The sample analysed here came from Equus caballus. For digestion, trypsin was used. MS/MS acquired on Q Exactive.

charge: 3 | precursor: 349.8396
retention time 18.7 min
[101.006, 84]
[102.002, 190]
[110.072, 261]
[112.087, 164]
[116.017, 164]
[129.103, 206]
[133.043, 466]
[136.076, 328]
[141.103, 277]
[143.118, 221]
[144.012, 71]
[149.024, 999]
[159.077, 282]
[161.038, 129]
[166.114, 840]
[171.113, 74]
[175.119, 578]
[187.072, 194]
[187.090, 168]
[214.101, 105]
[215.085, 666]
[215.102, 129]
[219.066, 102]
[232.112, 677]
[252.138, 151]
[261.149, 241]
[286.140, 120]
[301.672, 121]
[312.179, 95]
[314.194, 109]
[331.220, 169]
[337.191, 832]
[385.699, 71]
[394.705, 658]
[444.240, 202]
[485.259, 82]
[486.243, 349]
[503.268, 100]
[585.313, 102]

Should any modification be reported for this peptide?
Yes, specifically carbamidomethylation on C1.

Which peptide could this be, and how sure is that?
C[+57.0215]VDAVGDRR (confidence 0.99)

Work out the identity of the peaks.
112.087 -> imm(R-NH3) | 133.043 -> a(1) | 143.118 -> internal-AV-CO | 159.077 -> internal-DA-CO | 166.114 -> y(2)²⁺ | 171.113 -> internal-AV | 175.119 -> y(1) | 187.072 -> internal-DA | 215.102 -> internal-VD | 232.112 -> a(2) | 252.138 -> y(4)²⁺ | 286.140 -> internal-VDA | 301.672 -> y(5)²⁺ | 314.194 -> y(2)-NH3 | 331.220 -> y(2) | 337.191 -> y(6)²⁺ | 385.699 -> y(7)-H2O²⁺ | 394.705 -> y(7)²⁺ | 444.240 -> y(8)²⁺ | 485.259 -> y(4)-H2O | 486.243 -> y(4)-NH3 | 503.268 -> y(4) | 585.313 -> y(5)-NH3

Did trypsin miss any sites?
Missed cleavages: 1; C-terminal to R8.

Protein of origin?
Complement component C9 (C9, P48770), residues 78 to 86.

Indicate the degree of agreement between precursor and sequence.
Calc. m/z 349.8382, error +4.0 ppm.